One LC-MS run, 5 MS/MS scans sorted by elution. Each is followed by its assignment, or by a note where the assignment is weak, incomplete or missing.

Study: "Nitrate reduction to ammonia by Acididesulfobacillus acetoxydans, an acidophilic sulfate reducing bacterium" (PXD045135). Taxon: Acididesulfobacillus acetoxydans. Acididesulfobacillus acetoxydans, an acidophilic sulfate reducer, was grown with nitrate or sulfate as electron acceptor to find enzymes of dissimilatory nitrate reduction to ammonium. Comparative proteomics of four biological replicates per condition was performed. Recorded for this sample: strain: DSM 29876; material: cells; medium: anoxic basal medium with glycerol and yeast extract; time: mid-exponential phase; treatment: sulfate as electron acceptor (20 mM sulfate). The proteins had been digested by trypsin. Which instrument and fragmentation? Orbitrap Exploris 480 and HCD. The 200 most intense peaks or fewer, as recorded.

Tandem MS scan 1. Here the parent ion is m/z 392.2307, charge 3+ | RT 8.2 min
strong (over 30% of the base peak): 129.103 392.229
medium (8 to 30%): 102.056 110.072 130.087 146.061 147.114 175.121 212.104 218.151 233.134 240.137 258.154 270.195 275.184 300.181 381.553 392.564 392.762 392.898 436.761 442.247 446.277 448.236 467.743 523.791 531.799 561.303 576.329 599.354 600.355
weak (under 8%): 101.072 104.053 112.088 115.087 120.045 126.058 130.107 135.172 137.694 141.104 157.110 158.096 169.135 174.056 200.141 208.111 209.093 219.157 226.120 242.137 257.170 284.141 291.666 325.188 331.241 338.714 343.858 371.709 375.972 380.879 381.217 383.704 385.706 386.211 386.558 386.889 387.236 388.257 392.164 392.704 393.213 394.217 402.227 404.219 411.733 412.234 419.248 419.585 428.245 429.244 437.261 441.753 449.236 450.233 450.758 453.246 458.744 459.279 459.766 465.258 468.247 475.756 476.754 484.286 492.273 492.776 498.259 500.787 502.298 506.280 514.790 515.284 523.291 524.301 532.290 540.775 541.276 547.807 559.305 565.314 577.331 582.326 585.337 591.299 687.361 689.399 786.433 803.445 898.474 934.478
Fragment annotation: none made
Shortlist: no reliable match

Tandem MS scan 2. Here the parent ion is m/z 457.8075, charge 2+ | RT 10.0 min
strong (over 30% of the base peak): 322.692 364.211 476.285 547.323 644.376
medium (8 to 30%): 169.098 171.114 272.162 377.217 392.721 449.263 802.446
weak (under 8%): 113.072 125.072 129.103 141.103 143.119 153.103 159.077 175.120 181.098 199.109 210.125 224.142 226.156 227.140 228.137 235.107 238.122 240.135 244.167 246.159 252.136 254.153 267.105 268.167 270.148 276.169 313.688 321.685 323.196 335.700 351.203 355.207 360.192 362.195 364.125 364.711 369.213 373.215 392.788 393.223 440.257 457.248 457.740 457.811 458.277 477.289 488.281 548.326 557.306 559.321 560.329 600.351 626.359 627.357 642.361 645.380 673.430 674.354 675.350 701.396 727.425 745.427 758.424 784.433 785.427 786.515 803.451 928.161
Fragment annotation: none made
Shortlist: none found
Several fragments fit a peptide of similar m/z: LGTPAVTTR (2+, m/z 458.27): b2 (171.114); y1 (175.120); b3 (272.162); y2 (276.169); b4 (369.213); y3 (377.217); y4 (476.285); y5 (547.323); y6 (644.376); y8 (802.446)

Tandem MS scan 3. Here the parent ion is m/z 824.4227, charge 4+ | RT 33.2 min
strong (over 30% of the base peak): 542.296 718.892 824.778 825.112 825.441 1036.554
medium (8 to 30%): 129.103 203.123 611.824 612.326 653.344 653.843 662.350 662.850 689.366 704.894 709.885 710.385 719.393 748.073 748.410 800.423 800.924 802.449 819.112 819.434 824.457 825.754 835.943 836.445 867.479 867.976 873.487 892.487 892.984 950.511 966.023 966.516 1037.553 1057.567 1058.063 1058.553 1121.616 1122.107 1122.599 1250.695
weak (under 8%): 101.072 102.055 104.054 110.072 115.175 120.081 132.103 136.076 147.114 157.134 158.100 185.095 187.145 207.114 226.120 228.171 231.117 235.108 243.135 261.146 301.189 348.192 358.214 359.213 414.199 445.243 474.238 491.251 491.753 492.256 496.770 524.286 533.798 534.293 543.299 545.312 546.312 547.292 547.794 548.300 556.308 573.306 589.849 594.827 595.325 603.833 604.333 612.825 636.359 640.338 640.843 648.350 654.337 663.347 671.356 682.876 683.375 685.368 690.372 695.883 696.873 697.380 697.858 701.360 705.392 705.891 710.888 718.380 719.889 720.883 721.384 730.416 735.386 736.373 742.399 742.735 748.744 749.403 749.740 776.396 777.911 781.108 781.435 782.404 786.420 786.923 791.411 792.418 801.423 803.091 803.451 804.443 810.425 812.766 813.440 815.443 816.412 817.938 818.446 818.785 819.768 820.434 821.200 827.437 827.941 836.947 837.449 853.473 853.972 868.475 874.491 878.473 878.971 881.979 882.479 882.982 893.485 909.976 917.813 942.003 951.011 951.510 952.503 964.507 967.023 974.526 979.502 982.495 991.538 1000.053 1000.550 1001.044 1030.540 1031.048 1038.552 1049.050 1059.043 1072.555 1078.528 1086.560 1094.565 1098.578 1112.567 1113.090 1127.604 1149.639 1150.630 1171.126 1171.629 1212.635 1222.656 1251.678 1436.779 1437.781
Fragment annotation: none made
Shortlist: no confident match
Several fragments fit a peptide of similar m/z: MVKDVHRDLQTIYALFPSGPGK (3+, m/z 824.78): y1 (147.114); b2 (231.117); y3 (301.189); b3 (359.213); y5 (445.243); b4 (474.238); y6 (542.296); b5 (573.306); y7 (689.366); y8 (802.449); y9 (873.487)

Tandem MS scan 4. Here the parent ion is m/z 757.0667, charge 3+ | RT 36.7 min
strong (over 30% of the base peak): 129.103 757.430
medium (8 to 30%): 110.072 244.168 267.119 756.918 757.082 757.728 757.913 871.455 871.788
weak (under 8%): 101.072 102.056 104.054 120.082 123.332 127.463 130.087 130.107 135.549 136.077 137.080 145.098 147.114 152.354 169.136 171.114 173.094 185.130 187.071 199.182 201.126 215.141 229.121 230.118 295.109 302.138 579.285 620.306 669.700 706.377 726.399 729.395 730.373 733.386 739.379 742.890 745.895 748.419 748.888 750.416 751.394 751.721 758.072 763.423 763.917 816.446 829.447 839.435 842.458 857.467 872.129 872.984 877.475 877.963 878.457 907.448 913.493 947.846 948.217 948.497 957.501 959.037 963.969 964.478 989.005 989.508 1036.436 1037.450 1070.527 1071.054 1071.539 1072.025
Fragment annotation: none made
Shortlist: no peptide assigned

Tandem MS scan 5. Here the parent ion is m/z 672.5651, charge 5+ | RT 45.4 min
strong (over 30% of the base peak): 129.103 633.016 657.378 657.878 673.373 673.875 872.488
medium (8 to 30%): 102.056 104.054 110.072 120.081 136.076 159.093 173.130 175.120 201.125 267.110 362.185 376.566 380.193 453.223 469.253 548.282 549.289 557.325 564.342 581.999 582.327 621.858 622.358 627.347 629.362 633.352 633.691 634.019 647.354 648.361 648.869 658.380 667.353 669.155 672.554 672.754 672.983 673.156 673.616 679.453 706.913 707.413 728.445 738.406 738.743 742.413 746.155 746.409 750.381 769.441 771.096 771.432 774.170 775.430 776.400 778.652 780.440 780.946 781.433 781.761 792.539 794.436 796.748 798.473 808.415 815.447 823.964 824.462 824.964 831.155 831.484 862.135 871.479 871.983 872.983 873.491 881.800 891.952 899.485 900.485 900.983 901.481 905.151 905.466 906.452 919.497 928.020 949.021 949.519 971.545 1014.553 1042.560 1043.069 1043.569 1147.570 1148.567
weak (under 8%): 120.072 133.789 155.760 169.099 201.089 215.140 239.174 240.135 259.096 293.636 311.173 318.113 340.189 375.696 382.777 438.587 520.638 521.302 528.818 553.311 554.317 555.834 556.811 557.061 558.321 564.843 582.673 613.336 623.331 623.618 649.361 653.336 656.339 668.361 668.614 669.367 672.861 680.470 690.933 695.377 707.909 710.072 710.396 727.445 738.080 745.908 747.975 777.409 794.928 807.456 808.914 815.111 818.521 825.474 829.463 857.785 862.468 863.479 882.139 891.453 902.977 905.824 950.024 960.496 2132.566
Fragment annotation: none made
Shortlist: none found